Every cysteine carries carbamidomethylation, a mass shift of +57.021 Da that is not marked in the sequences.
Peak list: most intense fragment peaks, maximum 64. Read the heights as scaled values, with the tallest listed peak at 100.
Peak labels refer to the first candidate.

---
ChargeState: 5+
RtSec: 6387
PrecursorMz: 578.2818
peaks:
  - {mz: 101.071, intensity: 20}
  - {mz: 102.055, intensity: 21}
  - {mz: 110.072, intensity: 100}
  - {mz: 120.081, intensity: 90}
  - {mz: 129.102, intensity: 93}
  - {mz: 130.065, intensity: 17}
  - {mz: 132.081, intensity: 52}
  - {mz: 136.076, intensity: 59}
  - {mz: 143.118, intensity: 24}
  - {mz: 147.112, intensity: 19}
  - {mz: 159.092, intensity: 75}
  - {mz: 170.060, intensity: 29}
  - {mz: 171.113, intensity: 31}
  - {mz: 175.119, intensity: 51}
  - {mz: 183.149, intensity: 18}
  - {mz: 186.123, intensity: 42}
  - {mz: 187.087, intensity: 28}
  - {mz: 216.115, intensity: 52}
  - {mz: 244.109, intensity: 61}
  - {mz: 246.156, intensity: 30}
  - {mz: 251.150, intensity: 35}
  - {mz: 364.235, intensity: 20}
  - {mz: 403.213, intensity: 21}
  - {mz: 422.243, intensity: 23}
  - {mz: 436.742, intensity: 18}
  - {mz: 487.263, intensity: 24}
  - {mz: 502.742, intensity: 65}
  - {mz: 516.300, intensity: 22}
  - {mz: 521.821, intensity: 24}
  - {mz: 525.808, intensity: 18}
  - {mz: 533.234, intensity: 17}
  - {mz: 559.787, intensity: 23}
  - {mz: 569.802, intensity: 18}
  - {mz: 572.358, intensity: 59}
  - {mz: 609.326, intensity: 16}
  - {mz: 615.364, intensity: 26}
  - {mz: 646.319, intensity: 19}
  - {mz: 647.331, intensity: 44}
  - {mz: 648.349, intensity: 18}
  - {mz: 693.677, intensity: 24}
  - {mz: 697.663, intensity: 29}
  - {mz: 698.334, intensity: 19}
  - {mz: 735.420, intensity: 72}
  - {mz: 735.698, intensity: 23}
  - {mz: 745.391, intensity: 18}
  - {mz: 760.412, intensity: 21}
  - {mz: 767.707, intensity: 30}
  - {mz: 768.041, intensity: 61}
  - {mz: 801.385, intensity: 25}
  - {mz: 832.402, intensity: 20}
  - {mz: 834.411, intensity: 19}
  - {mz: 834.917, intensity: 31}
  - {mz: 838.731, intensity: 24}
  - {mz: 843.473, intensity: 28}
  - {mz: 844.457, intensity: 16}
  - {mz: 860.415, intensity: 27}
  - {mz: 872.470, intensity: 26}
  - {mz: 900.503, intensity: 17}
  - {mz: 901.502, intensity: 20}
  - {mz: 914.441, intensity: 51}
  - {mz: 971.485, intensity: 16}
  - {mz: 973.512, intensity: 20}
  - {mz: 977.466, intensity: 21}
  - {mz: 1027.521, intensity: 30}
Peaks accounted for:
  175.119 y1 +R
  572.358 y5
  735.420 y6 +Y
  872.470 y7 +H
  436.742 y7^2
  973.512 y8 +T
  487.263 y8^2
  977.466 y16^2
  697.663 y17^3 +H
  767.707 y19^3 +PL
  801.385 y20^3 +T
  171.113 b2 +LG
  143.118 a2
  101.071 imm(Q)
  102.055 imm(E)
  110.072 imm(H)
  120.081 imm(F)
  136.076 imm(Y)
  159.092 imm(W)
  768.041 y19^3 iso1
Putative peptide: LGWETPLHFDHSTYTETHYGQVLR
Probability: 0.90
Other contenders: -
Monoisotopic mass: 2886.3725 Da | Mass error: +0.0 ppm | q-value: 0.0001 | Protein match: Myosin XVB (Myo15b, I7HPW8) | Species: Mus musculus | Neutral mass: 2886.373 Da

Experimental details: The sample was taken from Mus musculus. The sample: genotype: wild type; material: intestine; extract: integral membrane fraction (carbonate-extracted); time: adult. Protease: trypsin.